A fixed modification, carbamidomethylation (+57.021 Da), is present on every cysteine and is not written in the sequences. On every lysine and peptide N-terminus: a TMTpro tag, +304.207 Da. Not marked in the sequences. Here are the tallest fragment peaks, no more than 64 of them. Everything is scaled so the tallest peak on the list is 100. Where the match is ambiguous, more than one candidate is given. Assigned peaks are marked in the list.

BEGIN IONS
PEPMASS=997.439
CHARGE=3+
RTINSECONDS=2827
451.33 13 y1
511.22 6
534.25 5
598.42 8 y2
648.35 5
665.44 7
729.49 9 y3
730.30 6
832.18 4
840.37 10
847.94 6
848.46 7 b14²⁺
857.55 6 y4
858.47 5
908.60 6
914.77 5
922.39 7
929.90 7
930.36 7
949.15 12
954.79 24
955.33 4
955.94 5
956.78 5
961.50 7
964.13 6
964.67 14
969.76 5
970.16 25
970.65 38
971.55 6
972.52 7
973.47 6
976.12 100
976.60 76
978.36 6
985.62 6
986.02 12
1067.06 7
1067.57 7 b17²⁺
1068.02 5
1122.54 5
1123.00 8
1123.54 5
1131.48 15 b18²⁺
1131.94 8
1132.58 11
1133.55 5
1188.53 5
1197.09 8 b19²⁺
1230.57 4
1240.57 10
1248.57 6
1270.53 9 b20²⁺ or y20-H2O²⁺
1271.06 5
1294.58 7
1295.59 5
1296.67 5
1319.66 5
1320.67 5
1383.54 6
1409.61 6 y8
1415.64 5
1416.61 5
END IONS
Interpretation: QHMDSSTSAASSSNYCN(deam)QMM(ox)K (prob. 60%); alternatively QHMDSSTSAASSSNYCNQ(deam)MM(ox)K (prob. 10%); alternatively QHMDSSTSAASSSN(deam)YCNQMM(ox)K (prob. 5%); alternatively something unlisted (prob. 25%)
These differ only in where the modification sits.

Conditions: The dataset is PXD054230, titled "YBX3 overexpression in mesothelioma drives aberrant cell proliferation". The sample was obtained from Homo sapiens. The sample: material: cultured cells; extract: OOPS interface (RNA-bound proteins); mixed conditions: mesothelioma patient-derived cell lines 7T, 8T, 13T and healthy primary control cells. For digestion, trypsin was used. Which instrument and fragmentation? Orbitrap Fusion Lumos and CID. Fragment tolerance: 0.5 m/z.